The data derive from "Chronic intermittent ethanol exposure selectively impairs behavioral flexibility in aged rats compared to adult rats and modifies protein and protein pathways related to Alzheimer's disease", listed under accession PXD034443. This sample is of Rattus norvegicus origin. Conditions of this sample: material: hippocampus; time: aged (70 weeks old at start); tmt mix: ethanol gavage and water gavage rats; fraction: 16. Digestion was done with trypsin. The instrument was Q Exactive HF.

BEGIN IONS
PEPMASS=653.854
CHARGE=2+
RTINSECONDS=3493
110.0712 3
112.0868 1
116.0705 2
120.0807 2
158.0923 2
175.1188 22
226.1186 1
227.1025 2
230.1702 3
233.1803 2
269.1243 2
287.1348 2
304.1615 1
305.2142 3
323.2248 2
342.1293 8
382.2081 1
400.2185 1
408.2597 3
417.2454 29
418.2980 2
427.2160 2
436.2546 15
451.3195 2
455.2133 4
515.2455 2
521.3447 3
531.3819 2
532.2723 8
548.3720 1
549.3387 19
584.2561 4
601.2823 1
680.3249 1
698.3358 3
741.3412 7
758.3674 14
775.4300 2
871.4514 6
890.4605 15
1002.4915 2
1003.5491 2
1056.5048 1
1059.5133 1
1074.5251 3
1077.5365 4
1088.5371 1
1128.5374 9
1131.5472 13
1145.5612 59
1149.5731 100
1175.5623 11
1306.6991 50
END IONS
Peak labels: 175.1188 y1 +R, 304.1615 y2 +E, 417.2454 y3 +L, 532.2723 y4 +D, 758.3674 y6 +PE, 871.4514 y7 +I, 436.2546 b1 +(tmtpro)-M, 549.3387 b2 +I, 775.4300 b4 +PE, 890.4605 b5 +D, 1003.5491 b6 +L, 158.0923 y1-NH3, 287.1348 y2-NH3, 400.2185 y3-NH3, 515.2455 y4-NH3, 741.3412 y6-NH3, 408.2597 a1, 521.3447 a2, 1306.6991 p, 342.1293 int(PED), 455.2133 int(IPED), 584.2561 int(PEDLE), 112.0868 imm R-NH3, 305.2142 cleaved tag
Top candidate: (tmtpro)-MIPEDLER, very high
Modified residues: a TMTpro tag on the N-terminus
Theoretical neutral mass: 1305.6923 Da
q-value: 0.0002
Protein: Cysteine sulfinic acid decarboxylase (Csad, Q64611)
Position in protein: 219-226
Protein's organism: Rattus norvegicus
Observed mass: 1305.693 Da
Order taken from the database: P3-E4